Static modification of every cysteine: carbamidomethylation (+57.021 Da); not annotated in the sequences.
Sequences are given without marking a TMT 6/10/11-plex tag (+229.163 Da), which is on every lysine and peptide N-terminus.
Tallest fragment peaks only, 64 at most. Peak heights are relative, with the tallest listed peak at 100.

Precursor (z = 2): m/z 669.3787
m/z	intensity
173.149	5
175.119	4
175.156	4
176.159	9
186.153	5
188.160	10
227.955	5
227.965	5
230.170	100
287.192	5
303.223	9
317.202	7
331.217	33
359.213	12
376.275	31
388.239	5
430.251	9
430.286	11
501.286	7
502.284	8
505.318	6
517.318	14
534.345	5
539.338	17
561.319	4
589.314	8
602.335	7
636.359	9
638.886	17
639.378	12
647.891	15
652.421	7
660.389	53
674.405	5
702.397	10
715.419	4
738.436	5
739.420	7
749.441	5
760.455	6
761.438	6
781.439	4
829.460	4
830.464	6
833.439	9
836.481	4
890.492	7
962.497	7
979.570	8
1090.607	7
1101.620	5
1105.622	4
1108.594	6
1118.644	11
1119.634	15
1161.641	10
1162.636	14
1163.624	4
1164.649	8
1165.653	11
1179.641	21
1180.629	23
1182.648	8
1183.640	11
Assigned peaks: 376.275 = y1+, 505.318 = y2+, 636.359 = y3+, 749.441 = y4+, 836.481 = y5+, 317.202 = b1+, 388.239 = b2+, 502.284 = b3+, 589.314 = b4+, 702.397 = b5+, 833.439 = b6+, 561.319 = a4+, 674.405 = a5+, 230.170 = cleaved tag
Top candidate: SANSLMEK
Estimated confidence: high
Not ruled out: -
Calculated monoisotopic mass: 1336.7426 Da; Share of listed intensity explained: 30%; Protein match: Ribonucleoside-diphosphate reductase subunit M2 (RnrS, P48592); Protein positions: 57-64; Taxon: Drosophila melanogaster; Order not fixed by the main ion series: none

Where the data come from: Sample origin: Drosophila melanogaster. Experimental condition: material: embryos; time: 18-24 h after egg laying; extract: anti-HA immunoprecipitation; mixed conditions: BRWD3-HA IP and Oregon-R control IP, 3 replicates each. Proteins were digested with trypsin. Tandem mass spectra were obtained on Orbitrap Fusion by means of HCD fragmentation.